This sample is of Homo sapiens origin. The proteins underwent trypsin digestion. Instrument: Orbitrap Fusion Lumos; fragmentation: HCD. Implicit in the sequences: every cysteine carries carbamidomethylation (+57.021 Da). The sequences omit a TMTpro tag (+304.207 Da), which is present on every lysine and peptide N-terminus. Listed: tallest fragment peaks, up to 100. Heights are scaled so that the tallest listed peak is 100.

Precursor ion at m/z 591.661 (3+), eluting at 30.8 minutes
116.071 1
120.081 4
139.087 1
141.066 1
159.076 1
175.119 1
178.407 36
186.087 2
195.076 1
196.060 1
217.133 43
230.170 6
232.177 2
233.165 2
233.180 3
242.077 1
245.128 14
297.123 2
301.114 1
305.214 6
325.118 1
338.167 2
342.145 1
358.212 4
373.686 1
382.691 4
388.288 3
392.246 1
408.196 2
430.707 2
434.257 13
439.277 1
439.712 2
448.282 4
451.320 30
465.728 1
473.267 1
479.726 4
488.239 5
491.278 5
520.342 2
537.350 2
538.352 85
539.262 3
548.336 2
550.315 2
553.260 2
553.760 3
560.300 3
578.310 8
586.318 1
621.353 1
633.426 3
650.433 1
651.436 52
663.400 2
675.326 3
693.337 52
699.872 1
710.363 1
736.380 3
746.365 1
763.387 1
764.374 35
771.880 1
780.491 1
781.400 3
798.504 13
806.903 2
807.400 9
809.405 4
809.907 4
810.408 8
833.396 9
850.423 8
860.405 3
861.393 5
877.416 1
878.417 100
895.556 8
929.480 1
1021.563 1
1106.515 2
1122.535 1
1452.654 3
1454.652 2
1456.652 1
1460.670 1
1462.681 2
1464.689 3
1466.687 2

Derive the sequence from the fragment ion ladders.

The precursor m/z of 591.661 at charge 3+ translates to a neutral mass of 1771.961 Da.

We read the y series from the C-terminus, starting from water plus a proton (19.018):
y1 451.320: +432.302 = K(+304.21)
y2 538.352: +87.032 = S
y3 651.436: +113.084 = L/I
y4 798.504: +147.068 = F
y5 895.556: +97.052 = P
Last y -> MH+ (whole peptide): 877.41 = an unread stretch

The b ions, taken from the N-terminus, build up from a proton (1.007):
b1 434.257: +433.250 = E with the terminal +304.21
b2 491.278: +57.021 = G
b3 578.310: +87.032 = S
b4 693.337: +115.027 = D
b5 764.374: +71.037 = A
b6 878.417: +114.043 = N
b8 1122.535: +244.118 = a gap that fits F + P, or L/I + M (order open)
Delta mass, final b ion to full peptide (MH+ minus water): 632.42 = an unread stretch

The peptide that matches is EGSDANPFLSK, with a calculated mass of 1771.960 Da. Caveat: nothing in these steps tells L from I.

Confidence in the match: firm, 99%
Fragment annotation: 120.081 imm(F), 186.087 internal-AN, 217.133 internal-PF-CO, 245.128 internal-PF, 301.114 internal-DAN, 305.214 whole tag, 358.212 internal-PFL, 434.257 b1, 439.277 y5-H2O++, 448.282 y5++, 451.320 y1, 473.267 b2-H2O, 491.278 b2, 520.342 y2-H2O, 538.352 y2, 550.315 a3, 560.300 b3-H2O, 578.310 b3, 633.426 y3-H2O, 651.436 y3, 675.326 b4-H2O, 693.337 b4, 736.380 a5, 746.365 b5-H2O, 764.374 b5, 780.491 y4-H2O, 798.504 y4, 850.423 a6, 860.405 b6-H2O, 861.393 b6-NH3, 878.417 b6, 895.556 y5, 1122.535 b8